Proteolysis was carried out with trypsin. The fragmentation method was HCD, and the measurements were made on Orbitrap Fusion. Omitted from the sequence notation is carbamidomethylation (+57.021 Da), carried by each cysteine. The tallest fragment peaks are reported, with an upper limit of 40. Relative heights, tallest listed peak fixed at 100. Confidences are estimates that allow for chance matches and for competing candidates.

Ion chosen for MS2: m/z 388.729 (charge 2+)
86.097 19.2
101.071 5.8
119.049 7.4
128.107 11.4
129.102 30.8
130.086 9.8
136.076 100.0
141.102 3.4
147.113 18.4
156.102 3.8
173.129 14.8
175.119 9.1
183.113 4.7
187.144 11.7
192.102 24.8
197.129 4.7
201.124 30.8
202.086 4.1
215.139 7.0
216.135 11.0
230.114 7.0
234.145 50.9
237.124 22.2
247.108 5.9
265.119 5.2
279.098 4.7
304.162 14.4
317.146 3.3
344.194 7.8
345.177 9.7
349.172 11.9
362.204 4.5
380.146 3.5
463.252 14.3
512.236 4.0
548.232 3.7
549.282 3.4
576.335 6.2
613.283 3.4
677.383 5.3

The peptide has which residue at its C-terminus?
Lysine, written K.

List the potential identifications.
#1 VTLTQSK (confident)

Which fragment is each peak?
y1	147.113
y2	234.145
y3	362.204
y4	463.252
y5	576.335
y6	677.383
b2	201.124
y1-18	129.102
y1-17	130.086
y2-18	216.135
y3-18	344.194
y3-17	345.177
b2-18	183.113
a2	173.129
internal TQS	317.146
imm. L/I	86.097
imm. Q	101.071

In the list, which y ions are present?
y1, y2, y3, y4, y5 and y6.

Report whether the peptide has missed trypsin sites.
No.

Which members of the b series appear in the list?
b2.